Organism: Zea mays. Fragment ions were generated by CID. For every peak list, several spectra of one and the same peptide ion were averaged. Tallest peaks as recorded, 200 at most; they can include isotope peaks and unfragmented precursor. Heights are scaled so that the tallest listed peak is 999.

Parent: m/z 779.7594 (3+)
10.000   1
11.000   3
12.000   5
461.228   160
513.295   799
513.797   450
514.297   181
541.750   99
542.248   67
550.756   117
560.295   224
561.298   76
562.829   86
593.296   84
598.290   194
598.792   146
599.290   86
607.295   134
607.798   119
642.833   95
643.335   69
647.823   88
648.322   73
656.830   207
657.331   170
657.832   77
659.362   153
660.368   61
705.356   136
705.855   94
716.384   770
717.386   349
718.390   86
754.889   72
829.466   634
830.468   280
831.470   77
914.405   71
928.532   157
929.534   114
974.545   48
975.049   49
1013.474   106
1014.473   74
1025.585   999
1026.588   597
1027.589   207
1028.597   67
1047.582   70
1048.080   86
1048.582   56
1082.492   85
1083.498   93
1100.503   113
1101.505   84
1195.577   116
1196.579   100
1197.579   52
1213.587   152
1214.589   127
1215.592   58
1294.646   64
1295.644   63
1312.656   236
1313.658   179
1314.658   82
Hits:
* ENFC(+57.02)LIHVSLVPVLGVVGEQK - 99%
Mods: carbamidomethylation on C4
Monoisotopic mass: 2336.2562 Da
Explained intensity: 97%
Bonds covered: 12 of 20
Peak identities: y4 = 461.228, y10(2+) = 513.295, y10(2+)+i = 513.797, y10(2+)+2i = 514.297, b9-H2O(2+) = 541.750, b9-H2O(2+)+i = 542.248, b9(2+) = 550.756, y5 = 560.295, y5+i = 561.298, y11(2+) = 562.829, b10-H2O(2+) = 598.290, b10-H2O(2+)+i = 598.792, b10-H2O(2+)+2i = 599.290, b10(2+) = 607.295, b10(2+)+i = 607.798, b11-H2O(2+) = 647.823, b11-H2O(2+)+i = 648.322, b11(2+) = 656.830, b11(2+)+i = 657.331, b11(2+)+2i = 657.832, y6 = 659.362, y6+i = 660.368, b12(2+) = 705.356, b12(2+)+i = 705.855, y7 = 716.384, y7+i = 717.386, y7+2i = 718.390, b13(2+) = 754.889, y8 = 829.466, y8+i = 830.468, y8+2i = 831.470, b7 = 914.405, y9 = 928.532, y9+i = 929.534, b8 = 1013.474, b8+i = 1014.473, y10 = 1025.585, y10+i = 1026.588, y10+2i = 1027.589, y10+3i = 1028.597, y19(2+) = 1047.582, y19(2+)+i = 1048.080, y19(2+)+2i = 1048.582, b9-H2O = 1082.492, b9-H2O+i = 1083.498, b9 = 1100.503, b9+i = 1101.505, b10-H2O = 1195.577, b10-H2O+i = 1196.579, b10-H2O+2i = 1197.579, b10 = 1213.587, b10+i = 1214.589, b10+2i = 1215.592, b11-H2O = 1294.646, b11-H2O+i = 1295.644, b11 = 1312.656, b11+i = 1313.658, b11+2i = 1314.658